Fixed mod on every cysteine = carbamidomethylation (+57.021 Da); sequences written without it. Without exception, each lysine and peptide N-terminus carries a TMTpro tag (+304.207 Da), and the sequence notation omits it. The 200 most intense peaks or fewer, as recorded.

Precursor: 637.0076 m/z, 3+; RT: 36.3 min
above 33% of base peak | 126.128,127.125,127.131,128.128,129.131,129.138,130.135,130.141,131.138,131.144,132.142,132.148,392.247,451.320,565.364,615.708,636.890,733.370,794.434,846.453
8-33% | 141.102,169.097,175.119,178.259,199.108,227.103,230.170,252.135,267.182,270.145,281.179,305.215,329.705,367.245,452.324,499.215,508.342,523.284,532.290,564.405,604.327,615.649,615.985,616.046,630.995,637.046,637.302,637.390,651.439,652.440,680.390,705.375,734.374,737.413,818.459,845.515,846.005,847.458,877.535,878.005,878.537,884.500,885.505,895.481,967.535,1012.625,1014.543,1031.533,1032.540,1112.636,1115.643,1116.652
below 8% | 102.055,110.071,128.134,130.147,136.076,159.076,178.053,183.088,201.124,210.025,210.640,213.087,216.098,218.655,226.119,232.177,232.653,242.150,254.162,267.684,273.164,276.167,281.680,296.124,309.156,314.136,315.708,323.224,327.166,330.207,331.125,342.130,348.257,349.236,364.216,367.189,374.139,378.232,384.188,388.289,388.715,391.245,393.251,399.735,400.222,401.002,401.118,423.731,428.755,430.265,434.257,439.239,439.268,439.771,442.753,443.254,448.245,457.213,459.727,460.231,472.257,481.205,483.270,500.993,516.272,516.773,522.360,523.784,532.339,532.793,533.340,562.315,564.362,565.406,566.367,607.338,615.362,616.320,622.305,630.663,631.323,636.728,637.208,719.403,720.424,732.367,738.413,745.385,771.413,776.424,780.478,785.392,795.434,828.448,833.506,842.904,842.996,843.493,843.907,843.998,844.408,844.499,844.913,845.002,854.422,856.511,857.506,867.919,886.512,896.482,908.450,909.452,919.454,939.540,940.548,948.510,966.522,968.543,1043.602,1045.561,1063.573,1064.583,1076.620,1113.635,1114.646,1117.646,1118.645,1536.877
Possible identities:
* SPDELPATGGDGGK [fairly high, 90%]
Mods: only the fixed ones | Elemental formula: C69[13C]14H135N17[15N]4O29 | Error: -4.0 ppm | Explained intensity: 58% | Bond coverage: 12 of 13 | Source protein: Protein diaphanous homolog 1 (Diaph1, O08808) | Protein positions: 22-35 | Neutral mass: 1908.001 Da
Annotated peaks:
b4 733.370
b5 846.453
reporter ion 126.128
y1 451.320
y3 565.364
reporter ion 129.131
reporter ion 130.135
reporter ion 129.138
reporter ion 128.128
reporter ion 131.138
reporter ion 132.142
reporter ion 127.131
reporter ion 131.144
reporter ion 132.148
reporter ion 130.141
reporter ion 127.125
b1 392.247
y6 794.434
b3 604.327
y5 737.413
int PA 169.097
a5 818.459
y2 508.342
y9++ 532.290
b4 isotope 734.374
b5 isotope 847.458
y4 680.390
int PAT 270.145
int PA-CO 141.102
y7 895.481
y9-H2O++ 523.284
intact tag 305.215
a4 705.375
int PAT-H2O 252.135
y1 isotope 452.324
b7 1014.543
int PATGGD 499.215
y3 isotope 566.367
y9 1063.573
int TGGD 331.125
b5-H2O 828.448
y6 isotope 795.434
y8 966.522
y9++ isotope 532.793
y7-H2O++ 439.239
y7++ 448.245
imm. E 102.055
y9-H2O 1045.561
int TG 159.076
y6-H2O 776.424
reporter ion 128.134
y5 isotope 738.413
int PDE 342.130
y5-H2O 719.403
int TGG 216.098
y6-H2O++ 388.715
y8-H2O 948.510
b1 isotope 393.251
int PATG 327.166
y9-H2O++ isotope 523.784
int PATGG 384.188
y9 isotope 1064.583
y7 isotope 896.482
reporter ion 130.147
int PD 213.087

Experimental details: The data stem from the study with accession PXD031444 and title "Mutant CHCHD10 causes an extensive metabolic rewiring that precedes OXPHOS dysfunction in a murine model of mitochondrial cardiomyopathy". The origin of the sample is Mus musculus. Sample details: material: heart. The peptides come from proteins digested with trypsin. The spectra come from Orbitrap Fusion Lumos, and fragmentation was by HCD.